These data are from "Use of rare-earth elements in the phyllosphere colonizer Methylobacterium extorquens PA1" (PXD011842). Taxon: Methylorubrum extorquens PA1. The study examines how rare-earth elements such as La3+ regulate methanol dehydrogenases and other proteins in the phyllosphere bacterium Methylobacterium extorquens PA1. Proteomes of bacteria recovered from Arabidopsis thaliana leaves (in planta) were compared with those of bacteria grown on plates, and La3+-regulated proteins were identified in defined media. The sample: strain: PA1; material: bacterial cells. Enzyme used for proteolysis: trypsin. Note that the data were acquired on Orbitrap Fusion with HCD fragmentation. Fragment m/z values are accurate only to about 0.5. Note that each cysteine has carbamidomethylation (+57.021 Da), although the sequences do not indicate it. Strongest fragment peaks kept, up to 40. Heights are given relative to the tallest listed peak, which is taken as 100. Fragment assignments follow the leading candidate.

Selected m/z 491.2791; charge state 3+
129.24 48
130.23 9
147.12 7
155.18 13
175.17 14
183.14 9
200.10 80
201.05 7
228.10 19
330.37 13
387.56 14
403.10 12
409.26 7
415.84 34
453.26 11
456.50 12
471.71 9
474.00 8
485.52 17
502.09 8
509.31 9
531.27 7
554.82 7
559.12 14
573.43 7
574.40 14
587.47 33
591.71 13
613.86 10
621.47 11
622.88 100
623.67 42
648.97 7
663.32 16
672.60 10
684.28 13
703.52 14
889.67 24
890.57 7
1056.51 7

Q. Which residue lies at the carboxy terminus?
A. Arginine, i.e. R.

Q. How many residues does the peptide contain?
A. 14 residues long.

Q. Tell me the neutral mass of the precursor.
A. That works out to 1470.815 Da: (m/z − 1.00728) × 3.

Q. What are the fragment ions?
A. 175.17 y1+, 403.10 y3+, 531.27 y4+, 703.52 y6+, 387.56 y7++, 889.67 y8+, 509.31 y9++, 559.12 y10++, 587.47 y11++, 622.88 y12++, 415.84 y12+++, 228.10 b2+, 471.71 b10++, 591.71 b12++, 613.86 y12-H2O++, 200.10 a2+, 485.52 precursor-H2O+++, 890.57 y8+ M+1

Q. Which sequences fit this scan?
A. NIAGVKDATAKIDR (confidence 0.99)

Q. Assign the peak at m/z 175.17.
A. The peak at m/z 175.17 is assigned to y1+, which represents the last residue (R), charge 1+.

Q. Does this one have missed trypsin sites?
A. Yes; the enzyme missed 2, after K6 and K11.

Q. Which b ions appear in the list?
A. b2, b10 and b12.

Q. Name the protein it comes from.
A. 4-hydroxy-tetrahydrodipicolinate synthase (dapA, A0AAX3WB87), residues 161 to 174.